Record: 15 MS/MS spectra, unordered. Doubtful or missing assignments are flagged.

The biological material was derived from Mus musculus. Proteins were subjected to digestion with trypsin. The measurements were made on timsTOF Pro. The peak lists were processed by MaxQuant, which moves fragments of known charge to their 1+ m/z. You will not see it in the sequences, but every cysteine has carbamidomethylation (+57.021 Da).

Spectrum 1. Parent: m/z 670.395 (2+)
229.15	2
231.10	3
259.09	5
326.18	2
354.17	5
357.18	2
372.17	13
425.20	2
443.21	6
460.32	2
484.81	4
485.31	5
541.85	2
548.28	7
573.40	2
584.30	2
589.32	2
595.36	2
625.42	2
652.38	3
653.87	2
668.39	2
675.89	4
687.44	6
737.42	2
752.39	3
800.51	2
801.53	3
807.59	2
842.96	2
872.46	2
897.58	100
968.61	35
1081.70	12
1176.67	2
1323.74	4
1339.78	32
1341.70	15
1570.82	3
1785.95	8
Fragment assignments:
- y3 +K[hydroxyisobutyryl]VK, 460.32
- y4 +L, 573.40
- y5 +N, 687.44
- y7 +PI, 897.58
- y8 +A, 968.61
- y8++, 484.81
- y9 +I, 1081.70
- b2 +EE, 259.09
- b3 +I, 372.17
- b4 +A, 443.21
- y2-NH3, 229.15
- b3-H2O, 354.17
- b4-H2O, 425.20
- a2, 231.10
- prec, 1339.78
- y8++ M+1, 485.31
Candidates, best first:
* EEIAPINLK[hydroxyisobutyryl]VK [85%]
Modified residues: hydroxyisobutyrylation on K9
Measured neutral mass: 1338.775 Da
Stretches of unproven order: P5-I6, K9-K11

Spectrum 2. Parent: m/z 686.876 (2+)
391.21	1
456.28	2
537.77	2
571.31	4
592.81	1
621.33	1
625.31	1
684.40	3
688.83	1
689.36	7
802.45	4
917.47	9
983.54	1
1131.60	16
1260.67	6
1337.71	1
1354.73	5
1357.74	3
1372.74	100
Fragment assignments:
- y6, 689.36
- y7 +L, 802.45
- y8 +D, 917.47
- y9 +K[hydroxyisobutyryl], 1131.60
- b3 +LQK[hydroxyisobutyryl], 456.28
- b4 +D, 571.31
- b5 +L, 684.40
- b8 +EGL, 983.54
- y10-H2O++, 621.33
- prec, 1372.74
Candidates, best first:
* LQK[hydroxyisobutyryl]DLEGLSQR [90%]
Modified residues: hydroxyisobutyrylation on K3
Measured neutral mass: 1371.737 Da
Stretches of unproven order: L1-Q2, E6-L8, S9-R11

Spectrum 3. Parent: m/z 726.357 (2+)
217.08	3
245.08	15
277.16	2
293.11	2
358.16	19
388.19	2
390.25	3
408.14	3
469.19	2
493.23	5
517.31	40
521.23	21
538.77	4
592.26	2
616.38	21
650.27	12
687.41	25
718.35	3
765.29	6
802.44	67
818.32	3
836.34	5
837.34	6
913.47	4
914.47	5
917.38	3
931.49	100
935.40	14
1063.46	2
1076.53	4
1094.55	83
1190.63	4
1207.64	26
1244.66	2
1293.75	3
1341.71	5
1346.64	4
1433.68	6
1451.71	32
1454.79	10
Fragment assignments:
- y3 +QK[hydroxyisobutyryl]R, 517.31
- y4 +V, 616.38
- y5 +A, 687.41
- y6 +D, 802.44
- y7 +E, 931.49
- y8 +Y, 1094.55
- y9 +L, 1207.64
- b2 +DE, 245.08
- b3 +L, 358.16
- b4 +Y, 521.23
- b5 +E, 650.27
- b6 +D, 765.29
- b7 +A, 836.34
- b8 +V, 935.40
- b9 +Q, 1063.46
- y7-H2O, 913.47
- y8-H2O, 1076.53
- y8-H2O++, 538.77
- b7-H2O, 818.32
- b8-H2O, 917.38
- a2, 217.08
- a4, 493.23
- prec, 1451.71
- internal LY, 277.16
- internal YED, 408.14
Candidates, best first:
* DELYEDAVQK[hydroxyisobutyryl]R [90%]
Modified residues: hydroxyisobutyrylation on K10
Measured neutral mass: 1450.699 Da
Stretches of unproven order: D1-E2, K10-R11

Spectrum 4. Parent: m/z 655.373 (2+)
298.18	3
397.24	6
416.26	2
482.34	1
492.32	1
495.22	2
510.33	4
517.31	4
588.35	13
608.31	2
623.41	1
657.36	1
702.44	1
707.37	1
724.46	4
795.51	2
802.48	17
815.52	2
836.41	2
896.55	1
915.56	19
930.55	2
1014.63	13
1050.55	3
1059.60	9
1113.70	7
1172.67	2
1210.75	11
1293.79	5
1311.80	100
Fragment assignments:
- y5, 702.44
- y6 +I, 815.52
- y7 +D, 930.55
- y8 +E, 1059.60
- y9 +L, 1172.67
- b4, 495.22
- b5 +I, 608.31
- b6 +V, 707.37
- b7 +E, 836.41
- b8 +K[hydroxyisobutyryl], 1050.55
Candidates, best first:
* HLEDIVEK[hydroxyisobutyryl]LK [40%]
Measured neutral mass: 1308.731 Da

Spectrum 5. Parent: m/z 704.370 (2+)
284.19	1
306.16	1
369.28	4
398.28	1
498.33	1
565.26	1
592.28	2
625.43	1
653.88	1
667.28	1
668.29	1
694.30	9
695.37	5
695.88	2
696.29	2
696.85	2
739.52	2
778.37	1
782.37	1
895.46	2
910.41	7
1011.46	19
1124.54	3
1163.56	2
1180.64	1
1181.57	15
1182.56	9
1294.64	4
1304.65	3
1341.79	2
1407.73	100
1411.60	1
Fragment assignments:
- y6, 910.41
- y7 +T, 1011.46
- y8 +I, 1124.54
- y9 +G, 1181.57
- y10 +L, 1294.64
- b3 +LLG, 284.19
- b5 +IT, 498.33
- y9-H2O, 1163.56
- prec-H2O++, 695.37
- prec, 1407.73
Candidates, best first:
* LLGITK[Lactyl]ECVM[Oxidation]R [90%]
Modified residues: lactylation on K6 and oxidation on M10
Measured neutral mass: 1406.725 Da
Stretches of unproven order: K6-R11

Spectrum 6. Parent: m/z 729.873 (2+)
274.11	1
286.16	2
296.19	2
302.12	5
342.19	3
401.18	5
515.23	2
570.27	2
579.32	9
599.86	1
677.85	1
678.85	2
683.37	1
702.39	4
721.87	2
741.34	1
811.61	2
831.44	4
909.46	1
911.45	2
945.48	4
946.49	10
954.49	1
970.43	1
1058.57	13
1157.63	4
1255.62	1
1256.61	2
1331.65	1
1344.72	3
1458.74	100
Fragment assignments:
- y5, 702.39
- y6 +E, 831.44
- y7 +N, 945.48
- y8 +L, 1058.57
- y9 +V, 1157.63
- y9++, 579.32
- b2 +DW, 302.12
- b3 +V, 401.18
- b9, 1255.62
- prec, 1458.74
Candidates, best first:
* DWVLNEFK[hydroxyisobutyryl]HGK [85%]
Modified residues: hydroxyisobutyrylation on K8
Measured neutral mass: 1457.731 Da
Stretches of unproven order: D1-W2, F7-H9, G10-K11

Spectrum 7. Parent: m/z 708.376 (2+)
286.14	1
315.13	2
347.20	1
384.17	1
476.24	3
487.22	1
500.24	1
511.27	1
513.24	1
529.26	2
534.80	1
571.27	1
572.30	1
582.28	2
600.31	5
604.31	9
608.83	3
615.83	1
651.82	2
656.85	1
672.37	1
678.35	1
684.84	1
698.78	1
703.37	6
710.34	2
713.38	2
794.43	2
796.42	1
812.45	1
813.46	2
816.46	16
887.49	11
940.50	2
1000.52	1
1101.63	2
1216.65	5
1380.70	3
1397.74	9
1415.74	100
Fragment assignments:
- y3 +ATR, 347.20
- y4 +E, 476.24
- y5 +Q, 604.31
- y6 +V, 703.37
- y7 +I, 816.46
- y8 +A, 887.49
- y9 +K[hydroxyisobutyryl], 1101.63
- y10 +D, 1216.65
- y10++, 608.83
- b3 +AQD, 315.13
- b4 +K[hydroxyisobutyryl], 529.26
- b5 +A, 600.31
- b6 +I, 713.38
- b7 +V, 812.45
- b8 +Q, 940.50
- b5-H2O, 582.28
- b7-H2O, 794.43
- a5, 572.30
- prec, 1415.74
Candidates, best first:
* AQDK[hydroxyisobutyryl]AIVQEATR [90%]
Modified residues: hydroxyisobutyrylation on K4
Measured neutral mass: 1414.737 Da
Termini: one end was not made by the enzyme
Stretches of unproven order: A1-Q2, A10-R12

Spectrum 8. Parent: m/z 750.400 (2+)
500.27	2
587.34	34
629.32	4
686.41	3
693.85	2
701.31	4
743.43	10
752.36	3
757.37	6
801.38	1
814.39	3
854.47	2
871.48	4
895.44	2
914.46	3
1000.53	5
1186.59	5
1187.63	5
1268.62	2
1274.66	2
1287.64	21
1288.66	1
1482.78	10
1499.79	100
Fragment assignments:
- y4, 587.34
- y5 +V, 686.41
- y6 +G, 743.43
- y7 +Q, 871.48
- y8 +E, 1000.53
- y10 +GE, 1186.59
- y11 +T, 1287.64
- y12++ +V, 693.85
- b5, 500.27
- b6 +E, 629.32
- b7 +Q, 757.37
- b8 +G, 814.39
- y7-NH3, 854.47
- b9-H2O, 895.44
- prec, 1499.79
Candidates, best first:
* IVTGEEQGVPK[hydroxyisobutyryl]EK [90%]
Modified residues: hydroxyisobutyrylation on K11
Measured neutral mass: 1498.785 Da
Termini: one end was not made by the enzyme
Stretches of unproven order: G4-E5, P10-K13

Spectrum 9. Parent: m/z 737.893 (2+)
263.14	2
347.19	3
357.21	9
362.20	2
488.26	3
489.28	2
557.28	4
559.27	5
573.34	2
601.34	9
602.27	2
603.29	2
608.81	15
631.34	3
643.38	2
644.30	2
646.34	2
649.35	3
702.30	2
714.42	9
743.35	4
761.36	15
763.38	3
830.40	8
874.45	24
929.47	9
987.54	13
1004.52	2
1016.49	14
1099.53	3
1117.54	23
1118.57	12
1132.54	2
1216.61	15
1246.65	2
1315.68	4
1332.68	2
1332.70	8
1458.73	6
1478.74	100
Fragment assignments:
- y3 +EAK, 347.19
- y6 +GEI, 646.34
- y7 +D, 761.36
- y8 +L, 874.45
- y9 +L, 987.54
- y10 +M, 1118.57
- y11 +K[hydroxyisobutyryl], 1332.70
- b3 +AAK[hydroxyisobutyryl], 357.21
- b4 +M, 488.26
- b5 +L, 601.34
- b6 +L, 714.42
- y7-H2O, 743.35
- y11-NH3, 1315.68
- a5, 573.34
Candidates, best first:
* AAK[hydroxyisobutyryl]MLLDGEIEAK [90%]
Modified residues: hydroxyisobutyrylation on K3
Measured neutral mass: 1473.771 Da
Termini: one end was not made by the enzyme
Stretches of unproven order: G8-I10, E11-K13

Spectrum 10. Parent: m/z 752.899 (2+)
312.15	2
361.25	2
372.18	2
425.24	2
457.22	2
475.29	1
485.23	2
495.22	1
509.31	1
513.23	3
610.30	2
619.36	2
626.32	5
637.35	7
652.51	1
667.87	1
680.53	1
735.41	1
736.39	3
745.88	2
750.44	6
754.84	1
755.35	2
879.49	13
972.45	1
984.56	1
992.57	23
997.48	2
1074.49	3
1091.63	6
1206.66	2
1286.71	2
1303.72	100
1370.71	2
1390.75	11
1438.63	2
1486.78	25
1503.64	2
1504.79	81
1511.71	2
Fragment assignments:
- y2 +K[hydroxyisobutyryl]K, 361.25
- y4 +EF, 637.35
- y5 +I, 750.44
- y6 +E, 879.49
- y7 +L, 992.57
- y8 +V, 1091.63
- y9 +D, 1206.66
- y10 +P, 1303.72
- y11 +S, 1390.75
- b5, 513.23
- b6 +L, 626.32
- b7 +E, 755.35
- b9 +IE, 997.48
- y10-NH3, 1286.71
- b5-H2O, 495.22
- a5, 485.23
- prec, 1504.79
- internal PDV, 312.15
Candidates, best first:
* NSPDVLEIEFK[hydroxyisobutyryl]K [80%]
* NSPDVLEIEFKK[hydroxyisobutyryl] [10%]
The site of the modification is ambiguous.
Measured neutral mass: 1503.783 Da

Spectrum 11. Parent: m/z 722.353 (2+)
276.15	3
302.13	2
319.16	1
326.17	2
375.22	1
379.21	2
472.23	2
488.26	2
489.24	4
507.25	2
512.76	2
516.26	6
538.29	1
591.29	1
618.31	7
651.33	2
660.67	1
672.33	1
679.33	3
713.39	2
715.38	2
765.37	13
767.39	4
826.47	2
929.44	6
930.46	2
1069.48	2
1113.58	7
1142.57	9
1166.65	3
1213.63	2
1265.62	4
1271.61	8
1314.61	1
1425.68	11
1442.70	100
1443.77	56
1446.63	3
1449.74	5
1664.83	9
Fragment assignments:
- y2 +EK, 276.15
- y3 +V, 375.22
- y5 +QD, 618.31
- y6 +F, 765.37
- y8 +K[hydroxyisobutyryl]Y, 1142.57
- y9 +E, 1271.61
- b3 +TAE, 302.13
- b4 +K[hydroxyisobutyryl], 516.26
- b5 +Y, 679.33
- b8 +FQD, 1069.48
- y4-H2O, 472.23
- a5, 651.33
Candidates, best first:
* TAEK[hydroxyisobutyryl]YFQDVEK [90%]
Modified residues: hydroxyisobutyrylation on K4
Measured neutral mass: 1442.691 Da
Stretches of unproven order: T1-A2, Q7-D8, E10-K11

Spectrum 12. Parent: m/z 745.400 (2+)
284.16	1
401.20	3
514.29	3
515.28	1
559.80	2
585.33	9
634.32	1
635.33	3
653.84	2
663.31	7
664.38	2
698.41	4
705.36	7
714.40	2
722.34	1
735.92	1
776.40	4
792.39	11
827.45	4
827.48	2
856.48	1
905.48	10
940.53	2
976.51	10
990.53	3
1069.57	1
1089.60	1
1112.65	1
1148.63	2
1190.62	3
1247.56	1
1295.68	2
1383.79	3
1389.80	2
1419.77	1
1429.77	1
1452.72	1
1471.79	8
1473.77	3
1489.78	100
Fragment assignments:
- y5, 634.32
- y6 +A, 705.36
- y7 +S, 792.39
- y8 +L, 905.48
- y9 +A, 976.51
- b4, 514.29
- b5 +A, 585.33
- b6 +L, 698.41
- b8 +SA, 856.48
- internal DK[hydroxyisobutyryl]A, 401.20
Candidates, best first:
* ALDK[hydroxyisobutyryl]ALSAMDLQK [40%]
Measured neutral mass: 1488.785 Da

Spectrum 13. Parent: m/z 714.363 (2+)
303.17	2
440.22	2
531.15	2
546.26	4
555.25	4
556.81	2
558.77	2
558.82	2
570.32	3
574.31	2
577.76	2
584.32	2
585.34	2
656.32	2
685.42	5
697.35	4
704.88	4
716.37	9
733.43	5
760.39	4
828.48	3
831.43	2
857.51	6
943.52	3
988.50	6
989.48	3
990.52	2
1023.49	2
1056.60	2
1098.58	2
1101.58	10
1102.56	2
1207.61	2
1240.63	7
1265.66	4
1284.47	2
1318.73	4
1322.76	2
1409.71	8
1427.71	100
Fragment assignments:
- y2 +QR, 303.17
- y4 +EN, 546.26
- y5 +K[hydroxyisobutyryl], 760.39
- y7 +DL, 988.50
- y8 +L, 1101.58
- b3 +YYL, 440.22
- b4 +D, 555.25
- prec, 1427.71
Candidates, best first:
* YYLDLK[hydroxyisobutyryl]ENQR [40%]
Measured neutral mass: 1426.711 Da

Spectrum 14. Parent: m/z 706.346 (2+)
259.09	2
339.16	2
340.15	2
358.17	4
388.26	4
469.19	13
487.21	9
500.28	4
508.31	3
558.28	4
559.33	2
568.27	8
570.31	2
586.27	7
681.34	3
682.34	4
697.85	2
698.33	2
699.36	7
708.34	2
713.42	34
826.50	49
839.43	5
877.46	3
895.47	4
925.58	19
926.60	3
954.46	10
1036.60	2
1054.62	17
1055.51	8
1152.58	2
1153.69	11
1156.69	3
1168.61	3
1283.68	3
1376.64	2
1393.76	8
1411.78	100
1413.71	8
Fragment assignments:
- y3 +K[hydroxyisobutyryl]FK, 508.31
- y6 +MEA, 839.43
- y7 +D, 954.46
- y8 +T, 1055.51
- y9 +L, 1168.61
- b3-H2O, 339.16
- b3-NH3, 340.15
Candidates, best first:
* ENLTDMEAK[hydroxyisobutyryl]FK [25%]
* ENLTDMEAKFK[hydroxyisobutyryl] [10%]
The site of the modification is ambiguous.
Measured neutral mass: 1410.677 Da

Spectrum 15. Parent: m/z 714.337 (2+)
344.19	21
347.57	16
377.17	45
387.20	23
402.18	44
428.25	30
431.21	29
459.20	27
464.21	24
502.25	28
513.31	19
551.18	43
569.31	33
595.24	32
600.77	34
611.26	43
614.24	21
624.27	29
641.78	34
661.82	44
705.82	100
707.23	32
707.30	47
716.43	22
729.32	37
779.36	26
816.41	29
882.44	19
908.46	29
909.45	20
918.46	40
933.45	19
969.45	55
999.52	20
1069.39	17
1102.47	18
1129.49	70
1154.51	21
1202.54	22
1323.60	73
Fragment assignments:
- y3 +SDR, 377.17
- y4 +S, 464.21
- y7 +GK[hydroxyisobutyryl]F, 882.44
- y8 +S, 969.45
- y9 +C, 1129.49
- y10++ +A, 600.77
- b4, 459.20
- a4, 431.21
- prec-NH3++, 705.82
Candidates, best first:
* NIACSGK[hydroxyisobutyryl]FSSDR [90%]
Modified residues: hydroxyisobutyrylation on K7
Measured neutral mass: 1426.659 Da
Stretches of unproven order: N1-I2, G6-F8, S10-R12